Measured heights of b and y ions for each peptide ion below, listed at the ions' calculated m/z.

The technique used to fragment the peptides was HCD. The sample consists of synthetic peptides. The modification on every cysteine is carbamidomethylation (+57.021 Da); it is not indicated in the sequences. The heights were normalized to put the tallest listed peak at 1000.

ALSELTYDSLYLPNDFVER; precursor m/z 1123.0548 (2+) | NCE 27
876.421 (int. 1000)(y7) 989.505 (int. 381)(y8)
1152.568 (int. 356)(y9) 1467.711 (int. 145)(y12)
1352.684 (int. 134)(y11) 1630.775 (int. 95)(y13)
401.203 (int. 95)(b4) 1731.822 (int. 85)(y14)
550.298 (int. 79)(y4) 1265.652 (int. 76)(y10)
615.335 (int. 68)(b6) 514.287 (int. 64)(b5)
893.425 (int. 46)(b8) 1256.604 (int. 43)(b11)
980.457 (int. 42)(b9) 175.119 (int. 38)(y1)
1093.541 (int. 37)(b10) 304.162 (int. 36)(y2)
185.128 (int. 31)(b2) 403.230 (int. 30)(y3)
778.398 (int. 28)(b7) 779.368 (int. 27)(y6)
272.160 (int. 22)(b3) 665.325 (int. 21)(y5)
1369.689 (int. 19)(b12) 1844.906 (int. 17)(y15)

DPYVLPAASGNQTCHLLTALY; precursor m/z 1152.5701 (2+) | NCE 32
376.150 (int. 1000)(b3) 475.219 (int. 714)(b4)
1716.837 (int. 590)(y16) 588.303 (int. 416)(b5)
213.087 (int. 130)(b2) 1829.921 (int. 105)(y17)
1390.678 (int. 82)(y12) 1548.748 (int. 68)(y14)
1477.710 (int. 59)(y13) 1333.657 (int. 55)(y11)
990.508 (int. 54)(y8)

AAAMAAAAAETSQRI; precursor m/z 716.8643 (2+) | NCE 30
875.458 (int. 1000)(y8) 1017.532 (int. 849)(y10)
946.495 (int. 786)(y9) 804.421 (int. 672)(y7)
1088.569 (int. 586)(y11) 214.119 (int. 580)(b3)
487.233 (int. 447)(b6) 416.196 (int. 376)(b5)
733.384 (int. 374)(y6) 345.159 (int. 367)(b4)
604.341 (int. 223)(y5) 558.270 (int. 222)(b7)
629.308 (int. 199)(b8) 503.294 (int. 168)(y4)
143.081 (int. 162)(b2) 1219.610 (int. 161)(y12)
416.262 (int. 116)(y3)

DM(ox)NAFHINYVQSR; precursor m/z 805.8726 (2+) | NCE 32
1016.527 (int. 1000)(y8) 766.384 (int. 863)(y6)
879.468 (int. 791)(y7) 1163.596 (int. 433)(y9)
508.767 (int. 346)(y8^2) 448.150 (int. 309)(b4)
377.113 (int. 270)(b3) 263.070 (int. 212)(b2)
652.341 (int. 184)(y5) 748.359 (int. 183)(y12^2)
674.841 (int. 181)(y11^2) 732.277 (int. 169)(b6)
489.278 (int. 161)(y4) 390.210 (int. 157)(y3)
582.301 (int. 116)(y9^2) 1234.633 (int. 114)(y10)
262.151 (int. 92)(y2) 175.119 (int. 88)(y1)
617.820 (int. 81)(y10^2) 845.361 (int. 77)(b7)
1348.676 (int. 60)(y11) 595.218 (int. 48)(b5)
959.404 (int. 42)(b8) 1122.467 (int. 39)(b9)
1221.536 (int. 32)(b10)